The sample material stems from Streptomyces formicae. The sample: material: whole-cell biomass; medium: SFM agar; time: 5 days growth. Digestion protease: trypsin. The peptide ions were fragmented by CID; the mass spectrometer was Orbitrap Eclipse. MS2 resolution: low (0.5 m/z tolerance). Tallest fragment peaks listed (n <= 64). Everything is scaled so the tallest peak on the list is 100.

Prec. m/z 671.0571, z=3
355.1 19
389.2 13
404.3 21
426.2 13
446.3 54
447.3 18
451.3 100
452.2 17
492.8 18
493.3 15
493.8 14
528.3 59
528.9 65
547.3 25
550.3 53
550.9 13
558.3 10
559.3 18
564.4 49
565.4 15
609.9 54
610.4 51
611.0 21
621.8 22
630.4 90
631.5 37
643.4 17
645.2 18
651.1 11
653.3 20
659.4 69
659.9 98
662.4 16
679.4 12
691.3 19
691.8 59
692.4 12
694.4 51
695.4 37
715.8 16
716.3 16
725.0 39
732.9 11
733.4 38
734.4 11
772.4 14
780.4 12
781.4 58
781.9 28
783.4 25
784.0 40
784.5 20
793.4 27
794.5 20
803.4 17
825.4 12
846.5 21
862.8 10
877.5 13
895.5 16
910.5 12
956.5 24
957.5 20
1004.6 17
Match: (tmtpro)-VLIPQEAYVFTGTLR
Confidence in the match: 99%
Molecular formula: C88[13C]7H152N20[15N]2O25 | Monoisotopic mass: 2010.1475 Da | Error: +1.0 ppm | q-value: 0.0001 | Protein match: ABC transporter ATP-binding protein (KY5_2386c, A0A291Q7J4) | Residues: 405-419 | Residues whose order the peaks leave open: P4-A7, T13-R15
What each peak is: y3 389.2, b1 404.3, y4 446.3, y4+i 447.3, b7^2 528.3, y5 547.3, b8^2 609.9, b3 630.4, b3+i 631.5, b9^2 659.4, y12^2 691.8, y6 694.4, b10^2 732.9, b11^2 783.4, y7 793.4, y8 956.5